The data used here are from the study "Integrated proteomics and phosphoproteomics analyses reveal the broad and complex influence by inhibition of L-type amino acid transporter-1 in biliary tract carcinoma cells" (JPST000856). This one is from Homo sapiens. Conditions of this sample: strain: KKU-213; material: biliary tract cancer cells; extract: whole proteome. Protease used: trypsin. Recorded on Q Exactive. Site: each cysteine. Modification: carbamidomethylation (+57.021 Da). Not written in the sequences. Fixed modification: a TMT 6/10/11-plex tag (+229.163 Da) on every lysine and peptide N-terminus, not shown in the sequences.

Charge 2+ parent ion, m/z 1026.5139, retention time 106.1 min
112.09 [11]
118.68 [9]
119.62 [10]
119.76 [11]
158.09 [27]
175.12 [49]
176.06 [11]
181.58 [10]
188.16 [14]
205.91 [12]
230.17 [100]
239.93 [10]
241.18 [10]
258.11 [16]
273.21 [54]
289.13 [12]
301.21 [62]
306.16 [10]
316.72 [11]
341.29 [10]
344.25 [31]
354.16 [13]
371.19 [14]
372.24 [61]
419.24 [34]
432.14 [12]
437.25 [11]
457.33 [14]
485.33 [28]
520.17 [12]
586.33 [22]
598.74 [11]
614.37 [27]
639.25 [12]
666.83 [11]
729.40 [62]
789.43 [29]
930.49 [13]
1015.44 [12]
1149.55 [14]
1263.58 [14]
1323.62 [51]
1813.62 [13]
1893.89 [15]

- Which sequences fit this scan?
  {"AALEDSSGSSELQEIMR": 0.99}

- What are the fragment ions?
  m/z 230.17: cleaved tag
m/z 301.21: b1
m/z 729.40: b5
m/z 372.24: b2
m/z 273.21: a1
m/z 1323.62: y12
m/z 175.12: y1
m/z 419.24: y3
m/z 344.25: a2
m/z 789.43: y6
m/z 485.33: b3
m/z 614.37: b4
m/z 158.09: y1-NH3
m/z 258.11: QE internal
m/z 371.19: ELQ internal
m/z 1263.58: b11
m/z 1149.55: y10
m/z 457.33: a3
m/z 289.13: y2-NH3
m/z 112.09: imm R-NH3
m/z 306.16: y2

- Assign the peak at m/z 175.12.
  m/z 175.12 is assigned as y1, that is, the last residue (R), charge 1+.